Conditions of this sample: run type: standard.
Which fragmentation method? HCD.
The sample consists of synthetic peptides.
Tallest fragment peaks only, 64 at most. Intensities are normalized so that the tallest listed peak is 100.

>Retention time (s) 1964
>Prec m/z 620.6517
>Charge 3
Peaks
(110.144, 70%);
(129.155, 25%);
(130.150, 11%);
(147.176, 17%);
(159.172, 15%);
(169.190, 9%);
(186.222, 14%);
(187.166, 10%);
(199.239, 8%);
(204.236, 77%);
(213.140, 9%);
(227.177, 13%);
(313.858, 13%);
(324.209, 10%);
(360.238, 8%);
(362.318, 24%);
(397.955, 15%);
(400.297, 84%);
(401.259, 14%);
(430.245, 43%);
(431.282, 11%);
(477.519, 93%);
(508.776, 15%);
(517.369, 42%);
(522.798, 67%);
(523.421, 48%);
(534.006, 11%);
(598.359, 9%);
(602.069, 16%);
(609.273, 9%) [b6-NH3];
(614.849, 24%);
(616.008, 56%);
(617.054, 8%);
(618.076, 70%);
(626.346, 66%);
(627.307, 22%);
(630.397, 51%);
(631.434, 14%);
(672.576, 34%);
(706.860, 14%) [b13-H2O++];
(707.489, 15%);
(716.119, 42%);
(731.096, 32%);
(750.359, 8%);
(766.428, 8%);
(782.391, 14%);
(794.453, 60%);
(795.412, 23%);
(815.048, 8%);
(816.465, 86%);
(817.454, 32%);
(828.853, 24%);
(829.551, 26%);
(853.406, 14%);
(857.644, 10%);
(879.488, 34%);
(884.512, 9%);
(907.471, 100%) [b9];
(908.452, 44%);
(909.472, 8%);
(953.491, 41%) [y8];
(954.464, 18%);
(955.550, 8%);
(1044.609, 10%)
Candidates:
1. ARGDPEPAIHWISPEGK (possible)
Observed mass: 1858.933 Da